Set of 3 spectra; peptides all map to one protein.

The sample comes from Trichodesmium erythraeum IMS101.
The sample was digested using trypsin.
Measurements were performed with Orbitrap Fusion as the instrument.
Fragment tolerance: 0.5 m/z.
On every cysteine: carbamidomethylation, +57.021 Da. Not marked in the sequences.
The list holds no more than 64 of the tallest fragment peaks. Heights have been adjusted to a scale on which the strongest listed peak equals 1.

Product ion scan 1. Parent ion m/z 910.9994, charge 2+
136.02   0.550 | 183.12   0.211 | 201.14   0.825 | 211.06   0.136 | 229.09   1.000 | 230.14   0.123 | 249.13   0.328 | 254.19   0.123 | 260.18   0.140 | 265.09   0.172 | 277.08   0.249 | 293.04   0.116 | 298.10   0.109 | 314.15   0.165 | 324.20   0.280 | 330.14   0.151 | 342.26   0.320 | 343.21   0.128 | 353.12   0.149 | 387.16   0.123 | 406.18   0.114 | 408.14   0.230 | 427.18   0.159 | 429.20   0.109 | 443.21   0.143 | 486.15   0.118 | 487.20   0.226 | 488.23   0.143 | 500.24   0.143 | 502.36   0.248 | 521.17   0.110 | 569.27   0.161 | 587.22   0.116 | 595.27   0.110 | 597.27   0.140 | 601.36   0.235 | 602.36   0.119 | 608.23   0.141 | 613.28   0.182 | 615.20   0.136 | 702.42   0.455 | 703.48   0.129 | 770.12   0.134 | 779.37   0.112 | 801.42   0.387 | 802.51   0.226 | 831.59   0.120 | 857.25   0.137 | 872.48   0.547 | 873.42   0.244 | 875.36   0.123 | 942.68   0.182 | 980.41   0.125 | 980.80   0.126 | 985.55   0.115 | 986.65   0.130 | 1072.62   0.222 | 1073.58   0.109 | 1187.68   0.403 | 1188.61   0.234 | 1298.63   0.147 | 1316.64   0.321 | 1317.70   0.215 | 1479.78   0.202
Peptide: EVLYEDSLAVTVEILK [99%]
Fragment annotation:
136.02   0.550 "imm(Y)" | 183.12   0.211 "unassigned" | 201.14   0.825 "a2" | 211.06   0.136 "b2-18" | 229.09   1.000 "b2" | 230.14   0.123 "unassigned" | 249.13   0.328 "unassigned" | 254.19   0.123 "unassigned" | 260.18   0.140 "y2" | 265.09   0.172 "unassigned" | 277.08   0.249 "unassigned" | 293.04   0.116 "unassigned" | 298.10   0.109 "unassigned" | 314.15   0.165 "a3" | 324.20   0.280 "b3-18" | 330.14   0.151 "unassigned" | 342.26   0.320 "b3" | 343.21   0.128 "unassigned" | 353.12   0.149 "unassigned" | 387.16   0.123 "unassigned" | 406.18   0.114 "unassigned" | 408.14   0.230 "unassigned" | 427.18   0.159 "unassigned" | 429.20   0.109 "unassigned" | 443.21   0.143 "unassigned" | 486.15   0.118 "unassigned" | 487.20   0.226 "b4-18" | 488.23   0.143 "unassigned" | 500.24   0.143 "unassigned" | 502.36   0.248 "y4" | 521.17   0.110 "unassigned" | 569.27   0.161 "unassigned" | 587.22   0.116 "unassigned" | 595.27   0.110 "unassigned" | 597.27   0.140 "unassigned" | 601.36   0.235 "y5" | 602.36   0.119 "y5+i" | 608.23   0.141 "unassigned" | 613.28   0.182 "unassigned" | 615.20   0.136 "unassigned" | 702.42   0.455 "y6" | 703.48   0.129 "y6+i" | 770.12   0.134 "unassigned" | 779.37   0.112 "unassigned" | 801.42   0.387 "y7" | 802.51   0.226 "y7+i" | 831.59   0.120 "unassigned" | 857.25   0.137 "unassigned" | 872.48   0.547 "y8" | 873.42   0.244 "y8+i" | 875.36   0.123 "unassigned" | 942.68   0.182 "unassigned" | 980.41   0.125 "unassigned" | 980.80   0.126 "unassigned" | 985.55   0.115 "y9" | 986.65   0.130 "unassigned" | 1072.62   0.222 "y10" | 1073.58   0.109 "y10+i" | 1187.68   0.403 "y11" | 1188.61   0.234 "y11+i" | 1298.63   0.147 "unassigned" | 1316.64   0.321 "y12" | 1317.70   0.215 "y12+i" | 1479.78   0.202 "y13"

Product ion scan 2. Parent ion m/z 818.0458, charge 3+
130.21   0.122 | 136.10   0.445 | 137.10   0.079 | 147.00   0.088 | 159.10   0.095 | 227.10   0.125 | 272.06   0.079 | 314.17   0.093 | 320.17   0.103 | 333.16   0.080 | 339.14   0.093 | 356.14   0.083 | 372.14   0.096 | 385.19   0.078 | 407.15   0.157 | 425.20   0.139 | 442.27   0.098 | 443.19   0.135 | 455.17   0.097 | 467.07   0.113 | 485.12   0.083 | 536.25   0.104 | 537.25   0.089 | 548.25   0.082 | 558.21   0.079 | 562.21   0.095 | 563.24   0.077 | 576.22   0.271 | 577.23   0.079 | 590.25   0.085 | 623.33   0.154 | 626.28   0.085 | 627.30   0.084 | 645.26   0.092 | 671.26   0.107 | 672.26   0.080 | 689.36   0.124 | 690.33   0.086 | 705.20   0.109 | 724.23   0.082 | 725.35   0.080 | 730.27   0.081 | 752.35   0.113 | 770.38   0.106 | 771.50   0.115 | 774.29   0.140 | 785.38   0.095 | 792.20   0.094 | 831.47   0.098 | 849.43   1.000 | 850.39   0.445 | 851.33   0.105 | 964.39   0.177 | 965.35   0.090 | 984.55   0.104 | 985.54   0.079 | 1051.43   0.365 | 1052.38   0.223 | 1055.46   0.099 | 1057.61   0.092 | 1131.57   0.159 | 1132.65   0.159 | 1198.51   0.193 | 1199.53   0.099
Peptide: TSNCIILDSSYFSDPESEFLK [99%]
Fragment annotation:
130.21   0.122 "unassigned" | 136.10   0.445 "imm(Y)" | 137.10   0.079 "unassigned" | 147.00   0.088 "y1" | 159.10   0.095 "unassigned" | 227.10   0.125 "unassigned" | 272.06   0.079 "unassigned" | 314.17   0.093 "unassigned" | 320.17   0.103 "unassigned" | 333.16   0.080 "unassigned" | 339.14   0.093 "unassigned" | 356.14   0.083 "unassigned" | 372.14   0.096 "unassigned" | 385.19   0.078 "unassigned" | 407.15   0.157 "y3" | 425.20   0.139 "y7^2" | 442.27   0.098 "unassigned" | 443.19   0.135 "unassigned" | 455.17   0.097 "unassigned" | 467.07   0.113 "unassigned" | 485.12   0.083 "unassigned" | 536.25   0.104 "y4" | 537.25   0.089 "unassigned" | 548.25   0.082 "a5" | 558.21   0.079 "b5-18" | 562.21   0.095 "unassigned" | 563.24   0.077 "unassigned" | 576.22   0.271 "b5" | 577.23   0.079 "b5+i" | 590.25   0.085 "unassigned" | 623.33   0.154 "y5" | 626.28   0.085 "unassigned" | 627.30   0.084 "unassigned" | 645.26   0.092 "unassigned" | 671.26   0.107 "b6-18" | 672.26   0.080 "unassigned" | 689.36   0.124 "b6" | 690.33   0.086 "unassigned" | 705.20   0.109 "unassigned" | 724.23   0.082 "unassigned" | 725.35   0.080 "unassigned" | 730.27   0.081 "unassigned" | 752.35   0.113 "y6" | 770.38   0.106 "unassigned" | 771.50   0.115 "unassigned" | 774.29   0.140 "unassigned" | 785.38   0.095 "b7-17" | 792.20   0.094 "unassigned" | 831.47   0.098 "unassigned" | 849.43   1.000 "y7" | 850.39   0.445 "y7+i" | 851.33   0.105 "unassigned" | 964.39   0.177 "y8" | 965.35   0.090 "y8+i" | 984.55   0.104 "unassigned" | 985.54   0.079 "unassigned" | 1051.43   0.365 "y9" | 1052.38   0.223 "y9+i" | 1055.46   0.099 "unassigned" | 1057.61   0.092 "unassigned" | 1131.57   0.159 "unassigned" | 1132.65   0.159 "y19^2" | 1198.51   0.193 "y10" | 1199.53   0.099 "y10+i"

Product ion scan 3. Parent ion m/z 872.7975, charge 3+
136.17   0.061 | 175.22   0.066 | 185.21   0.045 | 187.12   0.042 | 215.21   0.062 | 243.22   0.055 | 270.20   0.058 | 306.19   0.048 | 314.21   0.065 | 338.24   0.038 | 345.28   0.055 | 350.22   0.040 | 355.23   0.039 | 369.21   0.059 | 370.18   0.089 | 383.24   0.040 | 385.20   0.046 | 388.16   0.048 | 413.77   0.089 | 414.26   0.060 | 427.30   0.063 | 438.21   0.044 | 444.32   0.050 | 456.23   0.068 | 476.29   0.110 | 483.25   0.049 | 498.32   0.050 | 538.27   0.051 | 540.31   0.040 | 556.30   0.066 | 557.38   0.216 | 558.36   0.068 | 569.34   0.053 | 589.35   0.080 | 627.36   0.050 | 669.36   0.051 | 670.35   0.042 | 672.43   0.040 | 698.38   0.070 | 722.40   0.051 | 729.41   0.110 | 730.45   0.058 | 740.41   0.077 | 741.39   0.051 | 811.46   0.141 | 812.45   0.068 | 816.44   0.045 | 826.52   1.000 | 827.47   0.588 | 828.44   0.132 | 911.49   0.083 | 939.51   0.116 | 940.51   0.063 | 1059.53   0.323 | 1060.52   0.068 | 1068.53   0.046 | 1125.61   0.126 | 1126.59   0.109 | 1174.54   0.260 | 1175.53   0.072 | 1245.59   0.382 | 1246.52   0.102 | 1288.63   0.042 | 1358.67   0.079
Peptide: EILAELAAISTTDYGEIPGDLVGLR [99%]
Fragment annotation:
136.17   0.061 "imm(Y)" | 175.22   0.066 "y1" | 185.21   0.045 "unassigned" | 187.12   0.042 "unassigned" | 215.21   0.062 "a2" | 243.22   0.055 "b2" | 270.20   0.058 "y2-18" | 306.19   0.048 "unassigned" | 314.21   0.065 "unassigned" | 338.24   0.038 "b3-18" | 345.28   0.055 "y3" | 350.22   0.040 "unassigned" | 355.23   0.039 "unassigned" | 369.21   0.059 "unassigned" | 370.18   0.089 "unassigned" | 383.24   0.040 "unassigned" | 385.20   0.046 "unassigned" | 388.16   0.048 "unassigned" | 413.77   0.089 "y8^2" | 414.26   0.060 "unassigned" | 427.30   0.063 "unassigned" | 438.21   0.044 "unassigned" | 444.32   0.050 "y4" | 456.23   0.068 "unassigned" | 476.29   0.110 "unassigned" | 483.25   0.049 "unassigned" | 498.32   0.050 "unassigned" | 538.27   0.051 "b5-18" | 540.31   0.040 "y5-17" | 556.30   0.066 "b5" | 557.38   0.216 "y5" | 558.36   0.068 "y5+i" | 569.34   0.053 "unassigned" | 589.35   0.080 "unassigned" | 627.36   0.050 "unassigned" | 669.36   0.051 "b6" | 670.35   0.042 "unassigned" | 672.43   0.040 "y6" | 698.38   0.070 "unassigned" | 722.40   0.051 "b7-18" | 729.41   0.110 "y7" | 730.45   0.058 "y7+i" | 740.41   0.077 "b7" | 741.39   0.051 "unassigned" | 811.46   0.141 "b8" | 812.45   0.068 "b8+i" | 816.44   0.045 "unassigned" | 826.52   1.000 "y8" | 827.47   0.588 "y8+i" | 828.44   0.132 "unassigned" | 911.49   0.083 "unassigned" | 939.51   0.116 "y9" | 940.51   0.063 "y9+i" | 1059.53   0.323 "unassigned" | 1060.52   0.068 "unassigned" | 1068.53   0.046 "y10" | 1125.61   0.126 "y11" | 1126.59   0.109 "y11+i" | 1174.54   0.260 "unassigned" | 1175.53   0.072 "unassigned" | 1245.59   0.382 "unassigned" | 1246.52   0.102 "unassigned" | 1288.63   0.042 "y12" | 1358.67   0.079 "unassigned"

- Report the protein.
  OpcA protein (Tery_0685, Q118F2).

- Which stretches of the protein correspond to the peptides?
  TSNCIILDSSYFSDPESEFLK (223-243), EILAELAAISTTDYGEIPGDLVGLR (339-363), EVLYEDSLAVTVEILK (423-438).

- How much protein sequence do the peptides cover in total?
  62/440 residues (14%).